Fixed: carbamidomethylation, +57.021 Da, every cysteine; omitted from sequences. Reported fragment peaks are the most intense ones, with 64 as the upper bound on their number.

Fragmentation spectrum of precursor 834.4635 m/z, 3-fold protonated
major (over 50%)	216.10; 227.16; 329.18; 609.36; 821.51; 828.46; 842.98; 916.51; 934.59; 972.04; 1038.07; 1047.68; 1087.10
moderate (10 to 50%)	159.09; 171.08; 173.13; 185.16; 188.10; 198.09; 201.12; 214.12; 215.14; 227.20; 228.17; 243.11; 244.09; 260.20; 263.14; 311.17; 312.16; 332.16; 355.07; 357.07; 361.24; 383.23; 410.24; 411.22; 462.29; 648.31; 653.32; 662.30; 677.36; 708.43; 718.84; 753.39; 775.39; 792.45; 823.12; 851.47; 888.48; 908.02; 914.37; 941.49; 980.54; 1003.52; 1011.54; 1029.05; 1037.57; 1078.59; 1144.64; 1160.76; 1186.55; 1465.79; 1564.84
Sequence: QSIVNQFTGDNHLLLLVFTTLK
How sure: secure
Mods: none
Molecular formula: C115H185N29O33
Theoretical neutral mass: 2500.3690 Da
Explained intensity: 72%
Backbone bonds with an ion: 16 of 21
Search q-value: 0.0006
From protein: Ran GTPase-activating protein (RanGAP, Q9VIW3)
Order not shown by the fragments: Q1-S2, G9-H12, L21-K22
Matched peaks:
260.20,y2
361.24,y3
462.29,y4
609.36,y5
708.43,y6
821.51,y7
934.59,y8
1047.68,y9
1160.76,y10
792.45,y14²⁺
842.98,y15²⁺
916.51,y16²⁺
980.54,y17²⁺
1037.57,y18²⁺
1087.10,y19²⁺
216.10,b2
329.18,b3
972.04,y17-NH3²⁺
1029.05,y18-NH3²⁺
1078.59,y19-NH3²⁺
198.09,b2-H2O
311.17,b3-H2O
312.16,b3-NH3
410.24,b4-H2O
411.22,b4-NH3
653.32,b6-NH3
1186.55,b11-H2O
662.30,b12-H2O²⁺
718.84,b13-H2O²⁺
775.39,b14-H2O²⁺
888.48,b16-H2O²⁺
1011.54,b18-H2O²⁺
188.10,a2
828.46,p-H2O³⁺
173.13,int. SI-CO
201.12,int. SI
214.12,int. VN
215.14,int. TL
243.11,int. NQ
1038.07,y18²⁺+i

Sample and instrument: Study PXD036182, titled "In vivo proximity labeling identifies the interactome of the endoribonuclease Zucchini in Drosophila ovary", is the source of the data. Sample source (organism): Drosophila melanogaster. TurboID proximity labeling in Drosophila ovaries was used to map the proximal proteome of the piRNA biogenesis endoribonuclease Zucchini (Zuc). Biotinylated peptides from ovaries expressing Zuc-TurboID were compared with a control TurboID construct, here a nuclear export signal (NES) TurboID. Conditions of this sample: material: ovary; genotype: transgenic Zucchini-TurboID; treatment: bait: Zucchini-TurboID; extract: streptavidin-enriched biotinylated peptides. Enzyme: trypsin. Spectra were recorded on Orbitrap Eclipse using HCD fragmentation.